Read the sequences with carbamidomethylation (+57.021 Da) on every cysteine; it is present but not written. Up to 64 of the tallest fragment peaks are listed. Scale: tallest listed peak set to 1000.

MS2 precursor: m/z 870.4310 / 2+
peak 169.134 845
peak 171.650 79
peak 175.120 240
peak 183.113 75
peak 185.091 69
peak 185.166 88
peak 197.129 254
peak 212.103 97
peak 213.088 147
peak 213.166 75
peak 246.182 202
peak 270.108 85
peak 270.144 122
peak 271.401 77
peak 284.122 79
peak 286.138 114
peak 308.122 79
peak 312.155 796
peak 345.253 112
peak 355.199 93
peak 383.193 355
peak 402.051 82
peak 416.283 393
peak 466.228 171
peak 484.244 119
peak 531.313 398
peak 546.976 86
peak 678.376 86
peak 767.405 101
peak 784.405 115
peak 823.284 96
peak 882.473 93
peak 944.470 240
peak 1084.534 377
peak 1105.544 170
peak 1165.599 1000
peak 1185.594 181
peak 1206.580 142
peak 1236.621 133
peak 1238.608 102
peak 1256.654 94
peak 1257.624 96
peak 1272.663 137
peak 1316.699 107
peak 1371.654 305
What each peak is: 246.182 y2 | 270.144 b3 | 286.138 int. VDA | 312.155 int. PVD | 345.253 y3 | 383.193 int. APVD | 416.283 y4 | 466.228 b5-H2O | 484.244 b5 | 531.313 y5 | 678.376 y6 | 1084.534 y10 | 1185.594 y11 | 1238.608 y12-H2O | 1371.654 y13
Rank 1: TAPVDATGADYFN[Deamidated]AVVK, 99%
Modified residues: deamidation on N13; Formula: C78H118N18O27; Calculated mass: 1738.8414 Da; Precursor mass error: +3.5 ppm; Cleavages seen: 10 of 16; Protein: 2-amino-4-hydroxy-6-hydroxymethyldihydropteridine pyrophosphokinase (folK, Q1LJ88); Residues: 43-59; Protein's organism: Cupriavidus metallidurans; Neutral mass: 1738.847 Da; Order not shown by the fragments: T1-P3, G8-Y11, V16-K17

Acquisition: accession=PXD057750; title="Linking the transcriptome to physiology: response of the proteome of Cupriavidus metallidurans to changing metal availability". The sample originates from Cupriavidus metallidurans CH34. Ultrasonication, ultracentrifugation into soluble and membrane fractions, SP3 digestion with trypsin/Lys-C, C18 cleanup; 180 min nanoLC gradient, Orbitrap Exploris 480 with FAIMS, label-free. Recorded for this sample: medium: Tris-buffered mineral salt medium with sodium gluconate. Proteolysis: trypsin. The spectra come from Orbitrap Exploris 480, and fragmentation was by HCD.